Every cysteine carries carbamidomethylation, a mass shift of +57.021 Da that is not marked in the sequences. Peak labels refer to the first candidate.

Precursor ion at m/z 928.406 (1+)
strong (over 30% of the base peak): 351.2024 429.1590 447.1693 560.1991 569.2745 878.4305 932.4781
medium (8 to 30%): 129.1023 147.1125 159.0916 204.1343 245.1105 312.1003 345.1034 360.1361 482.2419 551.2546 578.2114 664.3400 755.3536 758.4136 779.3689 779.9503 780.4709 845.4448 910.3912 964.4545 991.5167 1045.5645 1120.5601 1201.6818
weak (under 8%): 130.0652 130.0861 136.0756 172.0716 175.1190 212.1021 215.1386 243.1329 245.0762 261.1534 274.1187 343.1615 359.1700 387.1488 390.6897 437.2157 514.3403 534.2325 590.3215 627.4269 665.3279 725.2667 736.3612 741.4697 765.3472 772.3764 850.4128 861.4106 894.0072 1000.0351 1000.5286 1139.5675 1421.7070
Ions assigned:
ion	m/z
y_1-H2O	129.1023
y_1	147.1125
imm(W)	159.0916
y_2	204.1343
int(WS)	274.1187
y_3	351.2024
b_2	360.1361
b_3	447.1693
y_4	482.2419
b_4-H2O	560.1991
y_5	569.2745
b_4	578.2114
y_6	755.3536
parent-H2O	910.3912
Candidate sequences:
1) [+42.0106]-MWSMFGK: 99%
Chemical formula: C43H61N9O10S2; Theoretical neutral mass: 927.3983 Da; Intensity explained: 40%; Bonds covered: 6 of 6; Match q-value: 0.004; Neutral mass: 927.399 Da; Order taken from the database: none

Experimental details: The origin of the sample is Nematostella vectensis. Proteins were digested with trypsin. The spectra were recorded on Q Exactive. Note that fragments of known charge are reported as if singly charged.